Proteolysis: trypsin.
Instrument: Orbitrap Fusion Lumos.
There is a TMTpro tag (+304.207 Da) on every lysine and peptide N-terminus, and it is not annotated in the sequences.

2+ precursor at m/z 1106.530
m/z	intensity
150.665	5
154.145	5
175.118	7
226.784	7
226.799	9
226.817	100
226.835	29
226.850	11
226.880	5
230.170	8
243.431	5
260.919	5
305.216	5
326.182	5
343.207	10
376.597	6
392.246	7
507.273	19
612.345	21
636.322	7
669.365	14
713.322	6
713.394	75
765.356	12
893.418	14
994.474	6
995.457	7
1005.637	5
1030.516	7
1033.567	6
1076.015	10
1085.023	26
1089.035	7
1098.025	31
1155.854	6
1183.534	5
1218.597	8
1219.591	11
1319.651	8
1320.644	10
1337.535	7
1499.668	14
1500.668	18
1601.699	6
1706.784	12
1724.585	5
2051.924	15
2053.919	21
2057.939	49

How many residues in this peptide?
Number of residues: 18.

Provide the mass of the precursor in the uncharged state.
In daltons, 2211.045, from (m/z − 1.00728) × 2.

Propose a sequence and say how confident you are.
SDEEQTSTTTDTPATPAR, 99%

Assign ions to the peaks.
713.394 [y7]; 1098.025 [precursor-NH3++]; 612.345 [y6]; 507.273 [b2]; 1500.668 [b11 iso1]; 1499.668 [b11]; 893.418 [b5]; 765.356 [b4]; 1219.591 [y12 iso1]; 1320.644 [y13 iso1]; 343.207 [y3]; 1319.651 [y13]; 1218.597 [y12]; 636.322 [b3]; 392.246 [b1]; 1030.516 [y10]; 175.118 [y1]; 994.474 [b6]; 326.182 [y3-NH3]; 305.216 [whole tag]

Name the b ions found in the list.
b1, b2, b3, b4, b5, b6 and b11.

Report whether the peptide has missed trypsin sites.
None present.